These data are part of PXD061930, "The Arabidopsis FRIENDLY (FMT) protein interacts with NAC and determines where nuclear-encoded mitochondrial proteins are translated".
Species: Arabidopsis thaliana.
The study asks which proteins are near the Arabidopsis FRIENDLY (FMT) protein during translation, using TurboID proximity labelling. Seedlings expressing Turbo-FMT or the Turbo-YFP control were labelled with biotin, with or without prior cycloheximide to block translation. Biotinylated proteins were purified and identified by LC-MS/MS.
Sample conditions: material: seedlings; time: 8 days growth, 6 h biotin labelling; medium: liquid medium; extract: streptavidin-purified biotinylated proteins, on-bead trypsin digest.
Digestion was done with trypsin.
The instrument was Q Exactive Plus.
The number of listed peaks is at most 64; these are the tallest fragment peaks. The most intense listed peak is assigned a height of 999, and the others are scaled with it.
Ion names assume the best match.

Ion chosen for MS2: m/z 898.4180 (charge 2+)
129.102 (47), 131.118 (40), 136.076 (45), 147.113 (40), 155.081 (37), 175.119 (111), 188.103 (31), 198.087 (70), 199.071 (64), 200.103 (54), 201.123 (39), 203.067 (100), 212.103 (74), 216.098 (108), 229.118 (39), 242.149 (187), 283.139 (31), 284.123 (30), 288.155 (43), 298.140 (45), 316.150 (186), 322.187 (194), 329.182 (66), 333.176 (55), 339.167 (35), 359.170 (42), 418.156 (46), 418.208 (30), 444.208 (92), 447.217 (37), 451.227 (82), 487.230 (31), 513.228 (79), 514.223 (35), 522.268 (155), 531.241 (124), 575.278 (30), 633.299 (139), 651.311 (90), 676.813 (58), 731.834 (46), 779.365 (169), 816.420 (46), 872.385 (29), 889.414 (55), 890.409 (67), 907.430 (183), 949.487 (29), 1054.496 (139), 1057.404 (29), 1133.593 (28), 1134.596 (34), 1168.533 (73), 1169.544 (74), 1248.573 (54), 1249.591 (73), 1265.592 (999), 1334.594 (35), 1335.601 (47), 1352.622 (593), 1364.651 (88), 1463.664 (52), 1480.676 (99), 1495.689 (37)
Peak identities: 175.119 is y1, 322.187 is y2, 451.227 is y3, 522.268 is y4, 651.311 is y5, 779.365 is y6, 907.430 is y7, 1054.496 is y8, 1168.533 is y9, 1265.592 is y10, 633.299 is y10^2, 1352.622 is y11, 676.813 is y11^2, 1480.676 is y12, 203.067 is b2, 316.150 is b3, 444.208 is b4, 531.241 is b5, 889.414 is b8, 890.409 is y7-17, 1248.573 is y10-17, 1335.601 is y11-17, 1463.664 is y12-17, 731.834 is y12-18^2, 298.140 is b3-18, 513.228 is b5-18, 872.385 is b8-17, 288.155 is a3, 188.103 is internal QS-28, 198.087 is internal QS-18, 201.123 is internal DI-28, 212.103 is internal PN, 216.098 is internal QS, 229.118 is internal DI, 242.149 is internal IQ, 329.182 is internal IQS, 359.170 is internal PNF, 487.230 is internal PNFQ, 1169.544 is y9 13C
Rank 1: SDIQSPNFQQEAEFR, probability 99%
Elemental formula: C77H114N22O28; Error: +2.3 ppm; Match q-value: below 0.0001; Residues whose order the peaks leave open: S1-D2